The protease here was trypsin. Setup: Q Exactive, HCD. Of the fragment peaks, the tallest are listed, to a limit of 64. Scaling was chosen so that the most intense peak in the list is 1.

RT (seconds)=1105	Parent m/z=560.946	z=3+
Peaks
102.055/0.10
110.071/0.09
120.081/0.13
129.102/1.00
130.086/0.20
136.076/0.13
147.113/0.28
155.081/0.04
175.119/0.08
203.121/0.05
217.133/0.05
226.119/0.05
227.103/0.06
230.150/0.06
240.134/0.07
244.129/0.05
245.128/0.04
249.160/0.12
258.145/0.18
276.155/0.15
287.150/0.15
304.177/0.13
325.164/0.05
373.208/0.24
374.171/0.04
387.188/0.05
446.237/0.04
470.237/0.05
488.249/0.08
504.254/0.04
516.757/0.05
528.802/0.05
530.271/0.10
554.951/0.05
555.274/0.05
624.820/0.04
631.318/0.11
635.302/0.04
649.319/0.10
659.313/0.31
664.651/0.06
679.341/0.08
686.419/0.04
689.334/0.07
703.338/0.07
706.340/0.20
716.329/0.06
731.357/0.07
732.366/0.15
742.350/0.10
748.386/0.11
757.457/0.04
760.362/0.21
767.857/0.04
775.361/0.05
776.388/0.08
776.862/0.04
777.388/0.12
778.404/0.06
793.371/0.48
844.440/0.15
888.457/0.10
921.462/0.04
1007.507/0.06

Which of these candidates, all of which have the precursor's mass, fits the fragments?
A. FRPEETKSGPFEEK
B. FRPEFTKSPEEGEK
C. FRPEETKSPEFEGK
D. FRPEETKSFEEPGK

FRPEETKSGPFEEK, listed as A.

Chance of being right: 99%
Identified fragments: {"129.102": "y(1)-H2O", "793.371": "y(7)", "659.313": "b(5)", "147.113": "y(1)", "760.362": "b(6)", "130.086": "y(1)-NH3", "706.340": "y(6)", "258.145": "y(2)-H2O", "732.366": "a(6)", "276.155": "y(2)", "287.150": "b(2)-NH3", "304.177": "b(2)", "120.081": "imm(F)", "631.318": "a(5)", "649.319": "y(5)", "530.271": "b(4)", "102.055": "imm(E)", "888.457": "b(7)", "742.350": "b(6)-H2O", "488.249": "b(8)^2", "703.338": "b(12)^2", "689.334": "y(12)^2", "230.150": "int(TK)", "227.103": "int(PE)", "775.361": "y(7)-H2O", "325.164": "y(5)^2", "217.133": "int(PF-CO)", "387.188": "y(3)-H2O", "516.757": "b(9)^2", "555.274": "precursor-NH3^3", "921.462": "y(8)", "245.128": "int(PF)", "374.171": "int(PFE)", "767.857": "b(13)^2", "155.081": "int(GP)"}
Probably co-isolated: LYDKIDPEK/2 at m/z 560.80, with y(3) 373.208, b(6) 748.386, y(7) 844.440, y(8) 1007.507